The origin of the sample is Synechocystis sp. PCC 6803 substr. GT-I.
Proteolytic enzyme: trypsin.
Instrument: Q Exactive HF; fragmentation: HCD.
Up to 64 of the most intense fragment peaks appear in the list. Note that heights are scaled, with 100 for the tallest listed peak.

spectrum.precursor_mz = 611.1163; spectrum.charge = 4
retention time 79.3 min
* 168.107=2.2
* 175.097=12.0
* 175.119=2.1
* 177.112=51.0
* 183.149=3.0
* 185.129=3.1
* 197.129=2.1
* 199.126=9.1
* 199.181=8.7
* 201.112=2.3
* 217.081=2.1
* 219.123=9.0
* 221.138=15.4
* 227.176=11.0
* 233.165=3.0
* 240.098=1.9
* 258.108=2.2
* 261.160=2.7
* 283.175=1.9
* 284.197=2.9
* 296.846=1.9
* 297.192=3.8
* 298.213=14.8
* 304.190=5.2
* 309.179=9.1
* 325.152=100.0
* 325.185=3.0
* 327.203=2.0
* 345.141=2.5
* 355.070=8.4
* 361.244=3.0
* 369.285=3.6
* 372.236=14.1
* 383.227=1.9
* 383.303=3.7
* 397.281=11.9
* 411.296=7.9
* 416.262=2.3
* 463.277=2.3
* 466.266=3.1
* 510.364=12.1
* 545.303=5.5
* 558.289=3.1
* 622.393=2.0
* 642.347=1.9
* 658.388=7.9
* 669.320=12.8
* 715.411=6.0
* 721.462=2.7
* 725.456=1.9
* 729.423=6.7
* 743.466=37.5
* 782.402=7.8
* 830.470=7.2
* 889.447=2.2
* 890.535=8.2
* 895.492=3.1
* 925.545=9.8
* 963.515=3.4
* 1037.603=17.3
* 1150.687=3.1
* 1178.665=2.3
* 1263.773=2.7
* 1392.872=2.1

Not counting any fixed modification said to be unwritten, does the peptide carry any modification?
No, none to report.

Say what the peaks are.
y3+ = 361.244, y7+ = 743.466, y7++ = 372.236, y8+ = 890.535, y9+ = 1037.603, y10+ = 1150.687, y11+ = 1263.773, b2+ = 227.176, b3+ = 298.213, b4+ = 411.296, b5+ = 510.364, b8+ = 721.462, y7-H2O+ = 725.456, a2+ = 199.181, a4+ = 383.303, int(ALV) = 284.197, int(PGGI) = 325.185, int(SEQ) = 345.141, int(PTIA) = 383.227, int(LALV) = 397.281

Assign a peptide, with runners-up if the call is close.
1) ILALVPGGISEQILFFPTIATLK 0.99

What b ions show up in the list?
b2, b3, b4, b5 and b8.

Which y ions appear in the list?
y3, y7, y8, y9, y10 and y11.